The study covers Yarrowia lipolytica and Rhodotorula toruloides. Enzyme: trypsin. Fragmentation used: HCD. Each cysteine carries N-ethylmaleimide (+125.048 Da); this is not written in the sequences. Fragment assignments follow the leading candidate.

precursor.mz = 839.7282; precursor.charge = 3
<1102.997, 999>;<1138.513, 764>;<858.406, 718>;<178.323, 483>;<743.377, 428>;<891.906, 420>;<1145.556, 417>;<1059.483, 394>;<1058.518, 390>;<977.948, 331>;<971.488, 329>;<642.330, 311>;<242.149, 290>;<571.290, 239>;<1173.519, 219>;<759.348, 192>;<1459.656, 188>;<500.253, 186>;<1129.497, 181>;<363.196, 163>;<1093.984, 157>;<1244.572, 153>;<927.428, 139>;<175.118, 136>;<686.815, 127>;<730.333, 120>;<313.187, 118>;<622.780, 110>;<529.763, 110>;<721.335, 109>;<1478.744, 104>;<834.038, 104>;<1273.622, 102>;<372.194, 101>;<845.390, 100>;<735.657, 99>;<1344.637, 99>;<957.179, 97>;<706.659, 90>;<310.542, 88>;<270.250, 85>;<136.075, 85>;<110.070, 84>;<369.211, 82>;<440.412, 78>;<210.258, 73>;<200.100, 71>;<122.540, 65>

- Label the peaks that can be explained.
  {"175.118": "y1", "363.196": "y3", "500.253": "y4", "571.290": "y5", "642.330": "y6", "743.377": "y7", "372.194": "y7^2", "858.406": "y8", "971.488": "y9", "1145.556": "y11", "1273.622": "y12", "1344.637": "y13", "891.906": "y16^2", "927.428": "y17^2", "977.948": "y18^2", "1059.483": "y19^2", "1102.997": "y20^2", "1138.513": "y21^2", "759.348": "y21^3", "242.149": "b3", "313.187": "b4", "1058.518": "b10", "529.763": "b10^2", "1173.519": "b11", "1244.572": "b12", "622.780": "b12^2", "686.815": "b13^2", "1459.656": "b14", "730.333": "b14^2", "1093.984": "y20-H2O^2", "1129.497": "y21-H2O^2", "721.335": "b14-H2O^2", "834.038": "precursor-NH3^3", "110.070": "imm. H", "136.075": "imm. Y"}

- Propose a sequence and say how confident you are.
  1. AGIASYTAHWDAQSSLDTAAHTSR - firm